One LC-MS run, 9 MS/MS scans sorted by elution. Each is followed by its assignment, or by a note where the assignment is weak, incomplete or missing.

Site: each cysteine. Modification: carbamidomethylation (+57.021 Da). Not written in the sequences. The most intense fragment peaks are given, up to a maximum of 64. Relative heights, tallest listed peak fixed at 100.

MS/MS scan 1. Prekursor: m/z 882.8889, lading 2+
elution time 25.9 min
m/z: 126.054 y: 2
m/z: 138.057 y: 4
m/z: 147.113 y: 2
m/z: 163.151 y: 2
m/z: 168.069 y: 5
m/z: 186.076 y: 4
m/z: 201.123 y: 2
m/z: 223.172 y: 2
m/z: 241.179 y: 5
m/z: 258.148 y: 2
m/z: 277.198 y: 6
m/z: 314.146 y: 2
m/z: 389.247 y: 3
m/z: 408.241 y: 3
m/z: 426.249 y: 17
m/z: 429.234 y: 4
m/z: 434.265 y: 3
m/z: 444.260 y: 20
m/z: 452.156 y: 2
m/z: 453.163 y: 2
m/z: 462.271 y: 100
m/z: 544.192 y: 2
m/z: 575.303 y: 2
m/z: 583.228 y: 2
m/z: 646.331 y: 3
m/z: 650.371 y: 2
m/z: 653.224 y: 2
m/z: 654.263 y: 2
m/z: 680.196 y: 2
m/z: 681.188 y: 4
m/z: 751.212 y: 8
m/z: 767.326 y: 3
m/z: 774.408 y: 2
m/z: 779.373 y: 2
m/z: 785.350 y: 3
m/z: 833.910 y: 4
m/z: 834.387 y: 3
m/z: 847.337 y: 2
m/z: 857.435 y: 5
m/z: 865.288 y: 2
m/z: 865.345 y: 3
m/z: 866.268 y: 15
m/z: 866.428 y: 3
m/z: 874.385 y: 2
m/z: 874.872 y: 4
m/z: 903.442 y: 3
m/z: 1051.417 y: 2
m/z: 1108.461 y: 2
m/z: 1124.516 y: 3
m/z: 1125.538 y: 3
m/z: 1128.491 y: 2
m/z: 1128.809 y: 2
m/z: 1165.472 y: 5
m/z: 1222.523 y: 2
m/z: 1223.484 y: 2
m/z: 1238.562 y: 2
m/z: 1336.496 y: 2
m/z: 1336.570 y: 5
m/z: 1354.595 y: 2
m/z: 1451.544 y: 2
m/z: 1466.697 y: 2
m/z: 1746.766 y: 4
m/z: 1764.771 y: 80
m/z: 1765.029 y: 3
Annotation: y1 +K (147.11), y4 +SSL (434.27), y9 (1051.42), y10 +G (1108.46), y11 +G (1165.47), y12 +G (1222.52), y14 +DN (1451.54), b2 +VT (201.12), b4 +LD (429.23), y8-H3PO4 (866.43), y12-H3PO4 (1124.52), y13-H3PO4 (1238.56), y15-H3PO4 (1466.70), parent-H3PO4++ (833.91), parent-NH3++ (874.39), parent (1764.77)
Putative peptide: VTLDNGGGSSES[Phospho]FSSLK
Probability: 40%
Also possible: VTLDNGGGSS[Phospho]ESFSSLK (25%); VTLDNGGGS[Phospho]SESFSSLK (10%); VTLDNGGGSSESFSS[Phospho]LK (5%); another sequence or form (20%)
These differ only in where the modification sits.

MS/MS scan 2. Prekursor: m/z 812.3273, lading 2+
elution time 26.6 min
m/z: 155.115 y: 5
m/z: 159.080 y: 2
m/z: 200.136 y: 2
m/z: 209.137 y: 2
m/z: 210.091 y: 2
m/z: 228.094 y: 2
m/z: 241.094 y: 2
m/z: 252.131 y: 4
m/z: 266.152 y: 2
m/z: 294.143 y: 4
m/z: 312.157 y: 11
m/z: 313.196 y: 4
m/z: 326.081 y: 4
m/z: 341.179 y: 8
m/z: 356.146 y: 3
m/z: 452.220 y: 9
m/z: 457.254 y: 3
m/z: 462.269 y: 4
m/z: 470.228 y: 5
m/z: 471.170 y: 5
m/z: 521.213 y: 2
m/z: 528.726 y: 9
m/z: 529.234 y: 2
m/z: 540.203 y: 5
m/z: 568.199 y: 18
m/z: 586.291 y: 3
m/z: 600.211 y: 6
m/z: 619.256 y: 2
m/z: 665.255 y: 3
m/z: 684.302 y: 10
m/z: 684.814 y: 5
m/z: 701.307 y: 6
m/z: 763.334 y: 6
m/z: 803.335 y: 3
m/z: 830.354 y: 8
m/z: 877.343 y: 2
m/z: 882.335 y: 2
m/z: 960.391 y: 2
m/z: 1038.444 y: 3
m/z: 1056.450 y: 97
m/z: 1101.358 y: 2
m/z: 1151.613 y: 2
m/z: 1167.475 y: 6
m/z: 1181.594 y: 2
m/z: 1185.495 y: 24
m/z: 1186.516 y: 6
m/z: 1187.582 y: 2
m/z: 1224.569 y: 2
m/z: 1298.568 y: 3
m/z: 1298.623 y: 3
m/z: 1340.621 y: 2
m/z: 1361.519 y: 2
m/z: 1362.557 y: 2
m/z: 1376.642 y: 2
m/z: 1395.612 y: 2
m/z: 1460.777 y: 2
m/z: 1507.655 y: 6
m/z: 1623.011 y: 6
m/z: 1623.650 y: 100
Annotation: y3 +FYK (457.25), y4 +E (586.29), y5 +D (701.31), y6 +E (830.35), y8 +PE (1056.45), y8++ (528.73), y9 +E (1185.50), y10 +I (1298.57), b3 +ASS[Phospho] (326.08), b5 +IE (568.20), b6 +P (665.26), y8-H2O (1038.44), y9-H2O (1167.48), y11-H3PO4++ (684.30), b3-H3PO4 (228.09), b4-H3PO4 (341.18), b5-H3PO4 (470.23), a5 (540.20), parent-H3PO4++ (763.33), parent-H2O++ (803.34), parent (1623.65), internal EPE (356.15), internal PEED (471.17), internal PEEDE (600.21)
Putative peptide: ASS[Phospho]IEPEEDEFYK
Probability: 95%
Also possible: -
Mass error: +0.7 ppm
Cleavages seen: 8 of 12

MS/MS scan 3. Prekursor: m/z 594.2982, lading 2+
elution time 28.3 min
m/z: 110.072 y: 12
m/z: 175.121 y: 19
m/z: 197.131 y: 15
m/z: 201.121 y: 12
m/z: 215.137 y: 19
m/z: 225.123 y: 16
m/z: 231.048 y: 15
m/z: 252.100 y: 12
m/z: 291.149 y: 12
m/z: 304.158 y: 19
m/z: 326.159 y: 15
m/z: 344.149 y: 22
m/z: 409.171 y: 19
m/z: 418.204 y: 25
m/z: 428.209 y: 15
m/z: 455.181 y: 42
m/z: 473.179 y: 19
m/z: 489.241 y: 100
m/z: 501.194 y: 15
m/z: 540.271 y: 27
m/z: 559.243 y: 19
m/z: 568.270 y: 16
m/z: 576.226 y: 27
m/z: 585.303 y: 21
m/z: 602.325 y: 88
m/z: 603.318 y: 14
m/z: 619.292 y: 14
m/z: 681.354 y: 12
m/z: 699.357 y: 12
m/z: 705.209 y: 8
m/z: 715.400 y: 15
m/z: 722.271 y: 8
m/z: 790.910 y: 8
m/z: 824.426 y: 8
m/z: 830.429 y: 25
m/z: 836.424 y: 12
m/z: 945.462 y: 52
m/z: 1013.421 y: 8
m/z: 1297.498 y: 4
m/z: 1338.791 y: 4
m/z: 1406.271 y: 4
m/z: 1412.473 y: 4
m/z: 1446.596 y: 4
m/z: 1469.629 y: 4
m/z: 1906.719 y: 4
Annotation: y1 +R (175.12), y2 +E (304.16), y3 +N (418.20), y4 +A (489.24), y5 +L (602.33), y6 +I (715.40), y7 +D (830.43), y8 +D (945.46), b4 (473.18), b6 +IL (699.36), b2-H2O (225.12), b4-H2O (455.18), b5-H2O (568.27), b6-H2O (681.35), a2 (215.14), parent-H2O++ (585.30)
Putative peptide: ELDDILANER
Probability: 99%
Also possible: -
Mass error: -1.0 ppm
Cleavages seen: 8 of 9

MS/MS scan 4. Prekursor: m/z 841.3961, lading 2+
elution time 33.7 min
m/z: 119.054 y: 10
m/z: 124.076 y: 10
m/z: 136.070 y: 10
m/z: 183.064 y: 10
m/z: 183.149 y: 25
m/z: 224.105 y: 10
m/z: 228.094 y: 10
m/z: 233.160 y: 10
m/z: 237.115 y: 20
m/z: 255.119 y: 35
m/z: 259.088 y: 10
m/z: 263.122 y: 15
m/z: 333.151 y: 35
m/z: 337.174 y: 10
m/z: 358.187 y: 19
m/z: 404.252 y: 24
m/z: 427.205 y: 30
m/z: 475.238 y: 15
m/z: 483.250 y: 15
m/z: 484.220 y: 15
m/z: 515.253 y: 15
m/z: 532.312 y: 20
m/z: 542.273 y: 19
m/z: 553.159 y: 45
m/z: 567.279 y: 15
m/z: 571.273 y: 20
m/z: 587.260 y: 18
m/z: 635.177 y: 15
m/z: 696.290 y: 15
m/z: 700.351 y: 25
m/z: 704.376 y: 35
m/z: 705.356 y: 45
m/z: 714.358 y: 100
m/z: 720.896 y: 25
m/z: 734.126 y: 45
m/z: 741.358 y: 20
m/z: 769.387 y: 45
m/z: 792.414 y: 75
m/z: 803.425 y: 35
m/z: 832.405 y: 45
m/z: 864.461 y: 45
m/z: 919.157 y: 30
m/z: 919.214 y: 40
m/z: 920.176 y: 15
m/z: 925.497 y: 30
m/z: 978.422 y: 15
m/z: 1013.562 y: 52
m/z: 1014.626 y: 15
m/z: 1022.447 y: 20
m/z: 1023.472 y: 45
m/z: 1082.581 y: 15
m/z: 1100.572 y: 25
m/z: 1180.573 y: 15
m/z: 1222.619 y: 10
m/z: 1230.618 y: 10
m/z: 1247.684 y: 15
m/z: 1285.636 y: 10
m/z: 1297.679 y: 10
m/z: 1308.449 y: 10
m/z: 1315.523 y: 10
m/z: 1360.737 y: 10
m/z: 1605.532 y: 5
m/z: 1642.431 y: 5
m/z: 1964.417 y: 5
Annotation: y4 (404.25), y5 +Q (532.31), y8 +VGD (803.43), y10 +PL (1013.56), y11 +S[Phospho] (1180.57), b9 (978.42), y11-H3PO4 (1082.58), b3-H2O (224.11), b5-H2O (484.22), parent-H3PO4++ (792.41), parent-H2O++ (832.41)
Putative peptide: GSPLM[Oxidation]S[Phospho]PLVGDQSGIK
Probability: 85%
Also possible: GS[Phospho]PLM[Oxidation]SPLVGDQSGIK (5%)
These differ only in where the modification sits.
Mass error: -1.0 ppm
Cleavages seen: 6 of 15

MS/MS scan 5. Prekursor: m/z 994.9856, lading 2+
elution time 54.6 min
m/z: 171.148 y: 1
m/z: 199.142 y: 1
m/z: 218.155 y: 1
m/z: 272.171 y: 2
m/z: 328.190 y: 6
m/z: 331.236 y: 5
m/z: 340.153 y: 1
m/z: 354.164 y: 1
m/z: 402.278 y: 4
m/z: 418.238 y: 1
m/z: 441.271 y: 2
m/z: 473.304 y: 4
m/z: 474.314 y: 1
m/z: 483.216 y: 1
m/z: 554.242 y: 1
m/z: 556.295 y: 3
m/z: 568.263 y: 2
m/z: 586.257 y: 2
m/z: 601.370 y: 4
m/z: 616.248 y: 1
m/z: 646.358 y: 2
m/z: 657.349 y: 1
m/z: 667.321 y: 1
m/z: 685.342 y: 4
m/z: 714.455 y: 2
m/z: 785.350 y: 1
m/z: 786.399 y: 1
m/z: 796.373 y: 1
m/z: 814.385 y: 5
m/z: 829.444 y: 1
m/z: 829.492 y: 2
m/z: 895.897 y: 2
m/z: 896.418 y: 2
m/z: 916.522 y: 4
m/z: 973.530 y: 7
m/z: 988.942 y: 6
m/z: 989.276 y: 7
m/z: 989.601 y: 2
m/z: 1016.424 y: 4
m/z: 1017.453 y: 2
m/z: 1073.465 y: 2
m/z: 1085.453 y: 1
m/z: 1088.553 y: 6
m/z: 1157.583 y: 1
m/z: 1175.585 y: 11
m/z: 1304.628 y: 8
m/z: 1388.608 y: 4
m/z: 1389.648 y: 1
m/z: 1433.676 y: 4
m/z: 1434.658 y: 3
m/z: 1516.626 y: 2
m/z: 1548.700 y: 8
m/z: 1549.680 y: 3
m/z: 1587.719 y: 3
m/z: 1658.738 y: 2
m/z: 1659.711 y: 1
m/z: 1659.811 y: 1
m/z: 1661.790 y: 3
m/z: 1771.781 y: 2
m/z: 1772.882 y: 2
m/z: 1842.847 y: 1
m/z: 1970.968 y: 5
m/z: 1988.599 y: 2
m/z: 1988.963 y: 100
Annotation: y3 +LAK (331.24), y4 +A (402.28), y5 +A (473.30), y6 +Q (601.37), y7 +I (714.46), y8 +D (829.49), y9 +S (916.52), y10 +G (973.53), y11 +D (1088.55), y12 +S (1175.59), y13 +E (1304.63), y14 +E (1433.68), y15 +D (1548.70), y16 +L (1661.79), b2 +VV (199.14), b3 +E (328.19), b4 +L (441.27), b5 +D (556.30), b6 +E (685.34), b7 +E (814.39), b9 +SD (1016.42), b10 +G (1073.47), b13 +SDI (1388.61), b15 +QA (1587.72), b16 +A (1658.74), b18 +LA (1842.85), y12-H2O (1157.58), b6-H2O (667.32), b7-H2O (796.37), a2 (171.15), a6 (657.35), parent (1988.96)
Putative peptide: VVELDEESDGSDIQAALAK
Probability: 99%
Also possible: -
Mass error: -1.0 ppm
Cleavages seen: 16 of 18

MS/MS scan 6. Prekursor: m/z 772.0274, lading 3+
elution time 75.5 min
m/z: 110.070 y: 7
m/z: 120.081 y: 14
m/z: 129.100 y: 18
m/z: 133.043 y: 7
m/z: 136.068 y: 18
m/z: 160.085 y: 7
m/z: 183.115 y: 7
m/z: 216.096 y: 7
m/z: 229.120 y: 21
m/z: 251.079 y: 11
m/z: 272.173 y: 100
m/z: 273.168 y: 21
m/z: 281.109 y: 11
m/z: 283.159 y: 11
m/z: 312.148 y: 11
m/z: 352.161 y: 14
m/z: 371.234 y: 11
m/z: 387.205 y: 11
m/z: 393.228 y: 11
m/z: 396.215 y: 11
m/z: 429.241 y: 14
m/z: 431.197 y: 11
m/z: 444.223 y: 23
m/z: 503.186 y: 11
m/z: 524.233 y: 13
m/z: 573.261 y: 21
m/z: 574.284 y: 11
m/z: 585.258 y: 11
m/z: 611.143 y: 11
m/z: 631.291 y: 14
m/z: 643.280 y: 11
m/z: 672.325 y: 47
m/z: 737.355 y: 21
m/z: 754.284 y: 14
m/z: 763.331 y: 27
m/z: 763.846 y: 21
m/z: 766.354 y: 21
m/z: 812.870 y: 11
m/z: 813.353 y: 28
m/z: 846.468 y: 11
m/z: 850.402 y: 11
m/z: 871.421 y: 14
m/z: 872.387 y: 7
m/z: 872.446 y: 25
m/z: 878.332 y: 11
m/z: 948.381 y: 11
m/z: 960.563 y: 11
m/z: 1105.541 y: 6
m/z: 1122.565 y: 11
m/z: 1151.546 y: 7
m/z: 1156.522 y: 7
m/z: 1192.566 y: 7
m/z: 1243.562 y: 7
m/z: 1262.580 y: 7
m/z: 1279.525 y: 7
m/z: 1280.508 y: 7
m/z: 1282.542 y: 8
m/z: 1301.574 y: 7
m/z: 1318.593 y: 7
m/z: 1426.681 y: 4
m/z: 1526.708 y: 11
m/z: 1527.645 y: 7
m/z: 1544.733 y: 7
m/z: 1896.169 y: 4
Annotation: y2 +PR (272.17), y3 +D (387.21), y4 +G (444.22), y5 +E (573.26), y6 +V (672.33), y8 +TV (872.45), y10 +SY (1122.57), b2 +LD (229.12), b4 +TV (429.24), b11 (1192.57), y10-NH3 (1105.54), b8-H2O (813.35), parent-NH3+++ (766.35)
Putative peptide: LDTVDDATM[Oxidation]TLSYTVVEGDPR
Probability: 90%
Also possible: -
Mass error: -3.4 ppm
Cleavages seen: 9 of 20

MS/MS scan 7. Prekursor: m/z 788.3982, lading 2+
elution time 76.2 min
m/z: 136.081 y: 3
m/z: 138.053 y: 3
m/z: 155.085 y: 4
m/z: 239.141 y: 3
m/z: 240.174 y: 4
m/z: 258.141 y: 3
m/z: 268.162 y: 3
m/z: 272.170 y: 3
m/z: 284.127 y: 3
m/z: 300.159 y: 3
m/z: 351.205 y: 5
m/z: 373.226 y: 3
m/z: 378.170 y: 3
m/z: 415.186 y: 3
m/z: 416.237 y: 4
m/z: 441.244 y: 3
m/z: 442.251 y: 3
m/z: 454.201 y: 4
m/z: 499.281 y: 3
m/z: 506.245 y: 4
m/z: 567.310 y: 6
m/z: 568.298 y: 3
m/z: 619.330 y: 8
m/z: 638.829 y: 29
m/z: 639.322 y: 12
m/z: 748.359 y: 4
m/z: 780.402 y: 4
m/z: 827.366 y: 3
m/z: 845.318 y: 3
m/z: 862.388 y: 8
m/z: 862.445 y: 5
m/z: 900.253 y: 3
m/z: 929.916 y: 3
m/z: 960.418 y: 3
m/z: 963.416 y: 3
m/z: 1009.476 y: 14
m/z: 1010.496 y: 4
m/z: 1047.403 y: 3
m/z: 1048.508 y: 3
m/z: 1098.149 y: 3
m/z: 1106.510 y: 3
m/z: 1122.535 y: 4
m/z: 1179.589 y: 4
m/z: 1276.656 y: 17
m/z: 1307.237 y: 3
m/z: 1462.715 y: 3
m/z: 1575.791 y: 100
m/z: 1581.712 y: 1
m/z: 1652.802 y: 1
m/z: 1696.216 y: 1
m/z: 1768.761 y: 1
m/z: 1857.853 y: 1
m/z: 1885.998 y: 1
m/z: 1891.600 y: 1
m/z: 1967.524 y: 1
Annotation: y4 (506.25), y5 +L (619.33), y6 +E (748.36), y8 +FN (1009.48), y10 +GI (1179.59), y11 +P (1276.66), y11++ (638.83), y13 +GE (1462.72), b3 +IGE (300.16), b6 +PGI (567.31), y2-H2O (258.14), parent (1575.79), internal GEP (284.13)
Putative peptide: IGEPGIFNELETEK
Probability: 99%
Also possible: -
Mass error: -0.6 ppm
Cleavages seen: 7 of 13

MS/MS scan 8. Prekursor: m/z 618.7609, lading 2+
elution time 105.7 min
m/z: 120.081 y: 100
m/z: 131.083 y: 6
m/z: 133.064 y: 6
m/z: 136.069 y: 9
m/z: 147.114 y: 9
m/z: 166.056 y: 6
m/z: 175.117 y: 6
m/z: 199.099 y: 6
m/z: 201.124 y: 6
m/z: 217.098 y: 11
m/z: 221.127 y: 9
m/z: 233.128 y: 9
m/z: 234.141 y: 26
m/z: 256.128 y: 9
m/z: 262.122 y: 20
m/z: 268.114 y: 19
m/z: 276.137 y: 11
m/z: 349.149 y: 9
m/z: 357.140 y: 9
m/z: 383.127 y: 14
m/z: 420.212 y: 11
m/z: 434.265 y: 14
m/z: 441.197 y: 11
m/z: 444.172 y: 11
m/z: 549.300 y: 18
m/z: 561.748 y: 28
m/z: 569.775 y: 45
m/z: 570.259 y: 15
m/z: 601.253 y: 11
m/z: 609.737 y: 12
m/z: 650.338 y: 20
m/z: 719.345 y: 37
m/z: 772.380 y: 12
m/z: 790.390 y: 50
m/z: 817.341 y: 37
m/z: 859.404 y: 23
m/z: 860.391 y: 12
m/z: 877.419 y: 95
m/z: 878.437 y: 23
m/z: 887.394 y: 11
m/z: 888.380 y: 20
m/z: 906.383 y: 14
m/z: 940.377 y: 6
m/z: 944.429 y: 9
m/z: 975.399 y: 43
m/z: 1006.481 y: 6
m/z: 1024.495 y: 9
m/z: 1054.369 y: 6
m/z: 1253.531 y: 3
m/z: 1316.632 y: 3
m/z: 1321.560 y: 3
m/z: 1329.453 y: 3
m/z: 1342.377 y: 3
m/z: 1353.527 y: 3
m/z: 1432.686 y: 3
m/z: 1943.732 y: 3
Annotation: y1 +K (147.11), y2 +S (234.14), y4 +SL (434.27), y5 +D (549.30), y6 +T (650.34), y7 +S[Phospho] (817.34), y8 +A (888.38), y9 +S (975.40), y10++ +F (561.75), b3 +GGF (262.12), b4 +S (349.15), y7-H3PO4 (719.35), y8-H3PO4 (790.39), y9-H3PO4 (877.42), y10-H3PO4 (1024.50), parent-H3PO4++ (569.78), internal SL (201.12), immonium F (120.08)
Putative peptide: GGFSAS[Phospho]TDSLSK
Probability: 99%
Also possible: -
Mass error: +0.1 ppm
Cleavages seen: 9 of 11

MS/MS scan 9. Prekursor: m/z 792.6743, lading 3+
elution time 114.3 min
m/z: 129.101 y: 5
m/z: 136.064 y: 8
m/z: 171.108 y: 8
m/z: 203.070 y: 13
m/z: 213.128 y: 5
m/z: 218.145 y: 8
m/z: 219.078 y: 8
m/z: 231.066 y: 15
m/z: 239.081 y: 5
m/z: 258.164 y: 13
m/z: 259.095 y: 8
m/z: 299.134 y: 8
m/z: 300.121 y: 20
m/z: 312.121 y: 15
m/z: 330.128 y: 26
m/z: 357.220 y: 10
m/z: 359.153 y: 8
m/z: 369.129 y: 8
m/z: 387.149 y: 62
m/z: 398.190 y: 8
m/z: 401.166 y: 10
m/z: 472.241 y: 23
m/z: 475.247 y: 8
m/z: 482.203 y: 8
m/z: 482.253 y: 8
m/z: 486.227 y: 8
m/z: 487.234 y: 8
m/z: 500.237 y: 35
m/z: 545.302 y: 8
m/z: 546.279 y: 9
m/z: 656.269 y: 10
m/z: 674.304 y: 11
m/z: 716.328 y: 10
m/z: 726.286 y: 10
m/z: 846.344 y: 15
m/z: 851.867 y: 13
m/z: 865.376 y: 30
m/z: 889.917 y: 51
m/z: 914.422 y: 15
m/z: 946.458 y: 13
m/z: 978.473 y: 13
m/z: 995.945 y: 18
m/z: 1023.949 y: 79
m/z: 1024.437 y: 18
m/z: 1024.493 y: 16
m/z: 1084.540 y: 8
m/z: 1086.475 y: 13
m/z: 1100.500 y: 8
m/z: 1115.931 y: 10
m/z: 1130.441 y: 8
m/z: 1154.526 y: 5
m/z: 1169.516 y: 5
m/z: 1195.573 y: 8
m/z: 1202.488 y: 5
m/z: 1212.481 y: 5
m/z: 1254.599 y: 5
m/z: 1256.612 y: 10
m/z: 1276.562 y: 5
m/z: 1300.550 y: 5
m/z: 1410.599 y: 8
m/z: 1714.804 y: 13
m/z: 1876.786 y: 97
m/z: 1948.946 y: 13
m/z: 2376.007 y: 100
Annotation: y4 (475.25), y5 +A (546.28), y8 +GDM[Oxidation] (865.38), y9 +L (978.47), y16++ (851.87), y18 +SS (1876.79), y20++ +GI (1023.95), b3 +DDV (330.13), b4 +G (387.15), b5 +I (500.24), b7 +SS (674.30), b12 (1212.48), y1-H2O (129.10), y18-H3PO4++ (889.92), y19-H3PO4++ (946.46), y21-H3PO4++ (1024.49), b3-H2O (312.12), b14-H3PO4 (1300.55), a2 (203.07), a5 (472.24), parent (2376.01)
Putative peptide: DDVGISSGS[Phospho]GTRGELGDM[Oxidation]AEQAK
Probability: 55%
Also possible: DDVGISSGSGT[Phospho]RGELGDM[Oxidation]AEQAK (30%); another sequence or form (15%)
These differ only in where the modification sits.

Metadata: The study looks for phosphoproteins that act downstream of SnRK2 protein kinases in abscisic acid (ABA) signalling in the moss Physcomitrella patens. Phosphoproteomes of a SnRK2 quadruple knockout mutant were measured by label-free LC-MS/MS, presumably alongside wild type. Sample details: organism: Physcomitrella patens. The proteins underwent trypsin digestion. Spectrometer: TripleTOF 5600.